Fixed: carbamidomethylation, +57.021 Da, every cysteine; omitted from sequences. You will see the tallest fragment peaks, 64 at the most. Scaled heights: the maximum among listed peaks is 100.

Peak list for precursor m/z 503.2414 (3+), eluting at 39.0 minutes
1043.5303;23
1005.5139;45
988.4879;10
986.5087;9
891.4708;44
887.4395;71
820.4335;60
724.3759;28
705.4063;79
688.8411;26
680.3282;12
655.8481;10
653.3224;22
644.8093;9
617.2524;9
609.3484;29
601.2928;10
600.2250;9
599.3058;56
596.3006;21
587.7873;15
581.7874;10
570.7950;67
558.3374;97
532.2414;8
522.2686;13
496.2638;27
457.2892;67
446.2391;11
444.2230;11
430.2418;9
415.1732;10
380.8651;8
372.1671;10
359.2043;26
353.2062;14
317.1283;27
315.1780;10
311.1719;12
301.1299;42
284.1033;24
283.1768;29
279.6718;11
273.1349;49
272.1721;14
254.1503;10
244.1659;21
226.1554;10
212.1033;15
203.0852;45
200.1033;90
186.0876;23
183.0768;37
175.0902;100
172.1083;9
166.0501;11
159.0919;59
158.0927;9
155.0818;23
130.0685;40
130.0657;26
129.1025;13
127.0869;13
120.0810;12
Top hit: MANWNADFTGRPK, probability 99%
Monoisotopic mass: 1506.7038 Da
Intensity explained: 57%
Backbone bonds with an ion: 10 of 12
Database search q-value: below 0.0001
Protein: CRISPR-associated protein Cas7 (SMUL_1142, A0AA86DXU5)
Position in protein: 14-26
Taxon: Sulfurospirillum multivorans
Neutral mass: 1506.702 Da
Stretches of unproven order: G10-R11, P12-K13
Assigned peaks:
175.0902,a2
558.3374,y5
705.4063,y6
457.2892,y4
820.4335,y7
159.0919,imm W
273.1349,NW-CO internal
1005.5139,y9
203.0852,b2
891.4708,y8
301.1299,NW internal
317.1283,b3
688.8411,y12²⁺
186.0876,AN internal
653.3224,y11²⁺
244.1659,y2
596.3006,y10²⁺
587.7873,y10-NH3²⁺
353.2062,y6²⁺
129.1025,y1-H2O
120.0810,imm F
680.3282,y12-NH3²⁺
446.2391,y8²⁺
279.6718,y5²⁺
988.4879,y9-NH3
415.1732,NWN internal
372.1671,ANW internal
315.1780,TGR internal
226.1554,y2-H2O
644.8093,y11-NH3²⁺
617.2524,b5
158.0927,AN-CO internal
600.2250,b5-NH3
Likely interfering peptide: AQIGPGVYDIHSPR [z=3] - b2 200.1033, y2 272.1721, y3 359.2043, y4 496.2638, y5 609.3484, y6 724.3759, y7 887.4395, y8 986.5087, y9 1043.5303

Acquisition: Organisms in this study: Sulfurospirillum multivorans and Sulfurospirillum cavolei NBRC 109482. Sample details: material: cells; extract: crude extract, short SDS gel cleanup. Peptides were generated by digestion with trypsin. Instrument and fragmentation method: Orbitrap Fusion, HCD.